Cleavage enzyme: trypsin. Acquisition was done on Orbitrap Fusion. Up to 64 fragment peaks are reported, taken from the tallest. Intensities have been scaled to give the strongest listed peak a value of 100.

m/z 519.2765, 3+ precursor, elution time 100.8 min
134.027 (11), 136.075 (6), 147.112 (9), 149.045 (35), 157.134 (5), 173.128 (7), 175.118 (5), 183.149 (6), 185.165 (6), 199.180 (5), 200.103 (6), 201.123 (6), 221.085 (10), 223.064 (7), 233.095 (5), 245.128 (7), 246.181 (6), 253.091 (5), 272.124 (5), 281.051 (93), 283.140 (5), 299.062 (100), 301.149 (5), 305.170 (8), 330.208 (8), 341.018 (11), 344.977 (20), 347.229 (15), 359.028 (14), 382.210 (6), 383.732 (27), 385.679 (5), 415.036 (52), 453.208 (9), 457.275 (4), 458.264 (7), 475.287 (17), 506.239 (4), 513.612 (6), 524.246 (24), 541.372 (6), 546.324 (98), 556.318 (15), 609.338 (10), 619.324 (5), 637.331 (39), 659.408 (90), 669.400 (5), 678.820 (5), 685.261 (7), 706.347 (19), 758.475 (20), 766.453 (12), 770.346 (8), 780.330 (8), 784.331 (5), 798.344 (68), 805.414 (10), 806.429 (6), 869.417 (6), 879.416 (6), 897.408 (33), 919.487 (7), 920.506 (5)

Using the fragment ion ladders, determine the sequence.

Given a precursor m/z of 519.2765 and a charge of 3+, the neutral mass equals 1554.808 Da.

From the C-terminus, the y series, with water plus one proton (19.018) as its origin:
y1 147.112: +128.094 = K
y2 246.181: +99.069 = V
y3 347.229: +101.048 = T
y4 475.287: +128.058 = Q
y5 546.324: +71.037 = A
y6 659.408: +113.084 = L/I
y7 758.475: +99.067 = V
y8 919.487: +161.012 = C(+58.01)
What remains between the final y ion and the whole peptide (MH+)? 636.33 = an unresolved gap

Reading the b ions from the N-terminus, with a proton (1.007) as the start:
b2 201.123: +200.116 = a mass that would fit L/I + S, or T + V
b4 453.208: +252.085 = a mass that would fit D + H
b5 524.246: +71.038 = A
b6 637.331: +113.085 = L/I
b7 798.344: +161.013 = C(+58.01)
b8 897.408: +99.064 = V

That gives [200.116][252.085]ALC[Carboxymethyl]VLAQTVK; these steps do not settle the rest. Leu and Ile weigh the same, so both are written L.

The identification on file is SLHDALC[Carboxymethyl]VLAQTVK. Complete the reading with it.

Gap 200.116 -> SL (200.116)
Gap 252.085 -> HD (252.086)
The whole peptide comes to 1554.808 Da, against 1554.808 measured.

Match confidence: 0.99
Ion assignments: 147.112 = y1 | 173.128 = a2 | 200.103 = internal AQ | 201.123 = b2 | 246.181 = y2 | 253.091 = internal HD | 283.140 = internal AQT-H2O | 301.149 = internal AQT | 330.208 = y6++ | 347.229 = y3 | 453.208 = b4 | 457.275 = y4-H2O | 458.264 = y4-NH3 | 475.287 = y4 | 506.239 = b5-H2O | 524.246 = b5 | 546.324 = y5 | 609.338 = a6 | 619.324 = b6-H2O | 637.331 = b6 | 659.408 = y6 | 758.475 = y7 | 770.346 = a7 | 780.330 = b7-H2O | 798.344 = b7 | 869.417 = a8 | 897.408 = b8 | 919.487 = y8